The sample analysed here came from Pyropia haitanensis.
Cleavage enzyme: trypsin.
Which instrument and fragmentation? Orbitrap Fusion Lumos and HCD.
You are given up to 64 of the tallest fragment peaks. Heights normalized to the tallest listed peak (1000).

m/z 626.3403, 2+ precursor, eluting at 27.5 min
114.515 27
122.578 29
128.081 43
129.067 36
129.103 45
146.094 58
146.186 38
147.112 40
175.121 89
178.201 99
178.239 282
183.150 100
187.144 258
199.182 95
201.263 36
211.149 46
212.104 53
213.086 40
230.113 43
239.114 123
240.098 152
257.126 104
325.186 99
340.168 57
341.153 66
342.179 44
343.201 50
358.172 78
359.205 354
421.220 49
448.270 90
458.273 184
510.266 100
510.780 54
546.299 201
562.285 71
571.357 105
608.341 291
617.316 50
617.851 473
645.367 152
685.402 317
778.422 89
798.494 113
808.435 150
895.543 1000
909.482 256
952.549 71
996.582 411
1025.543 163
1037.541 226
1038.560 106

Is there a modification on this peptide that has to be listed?
Nope.

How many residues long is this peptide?
The peptide is 11 residues long.

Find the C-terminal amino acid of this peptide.
R (arginine).

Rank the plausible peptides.
TIQTYVGLSNR - 99%

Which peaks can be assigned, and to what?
{"y1 +R": 175.121, "y5": 546.299, "y6 +V": 645.367, "y7 +Y": 808.435, "y8 +T": 909.482, "y9 +Q": 1037.541, "b3 +TIQ": 343.201, "y9-H2O^2": 510.266, "b3-H2O": 325.186, "a2": 187.144}
Apparently also in the isolation window: QQTPINIVPSR [z=2] - b2 257.126, b3 358.172, y3 359.205, y4 458.273, y5 571.357, y6 685.402, y8 895.543, y9 996.582